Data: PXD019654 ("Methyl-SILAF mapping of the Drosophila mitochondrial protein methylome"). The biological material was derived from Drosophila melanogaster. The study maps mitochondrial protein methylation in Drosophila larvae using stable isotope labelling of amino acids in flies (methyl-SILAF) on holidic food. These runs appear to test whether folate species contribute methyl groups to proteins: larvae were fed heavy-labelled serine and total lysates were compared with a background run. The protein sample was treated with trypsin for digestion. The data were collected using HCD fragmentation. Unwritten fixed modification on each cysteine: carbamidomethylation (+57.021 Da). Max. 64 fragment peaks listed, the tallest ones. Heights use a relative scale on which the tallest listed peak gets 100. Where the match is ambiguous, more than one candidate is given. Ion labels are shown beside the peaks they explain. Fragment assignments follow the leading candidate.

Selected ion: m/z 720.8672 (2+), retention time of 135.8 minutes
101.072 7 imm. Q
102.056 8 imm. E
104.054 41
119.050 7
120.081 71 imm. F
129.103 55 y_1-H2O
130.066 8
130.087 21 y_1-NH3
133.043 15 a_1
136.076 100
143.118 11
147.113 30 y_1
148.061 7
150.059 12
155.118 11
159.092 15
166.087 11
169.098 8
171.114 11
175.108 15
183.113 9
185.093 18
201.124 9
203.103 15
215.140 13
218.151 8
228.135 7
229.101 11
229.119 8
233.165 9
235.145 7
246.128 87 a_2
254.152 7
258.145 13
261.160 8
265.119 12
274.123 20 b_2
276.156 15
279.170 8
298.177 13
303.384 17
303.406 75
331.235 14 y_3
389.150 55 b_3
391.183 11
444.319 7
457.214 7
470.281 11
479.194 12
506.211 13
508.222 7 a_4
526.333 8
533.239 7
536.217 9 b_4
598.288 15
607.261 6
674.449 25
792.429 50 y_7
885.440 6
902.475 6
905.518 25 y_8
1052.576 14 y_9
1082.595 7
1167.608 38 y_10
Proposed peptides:
* CLDFLGFQEALK [0.98]
Precursor mass error: +5.5 ppm | Share of listed intensity explained: 44% | Bonds covered: 6 of 11 | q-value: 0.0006 | Termini: one end was not made by the enzyme | Order not shown by the fragments: C1-L2, G6-E9, A10-L11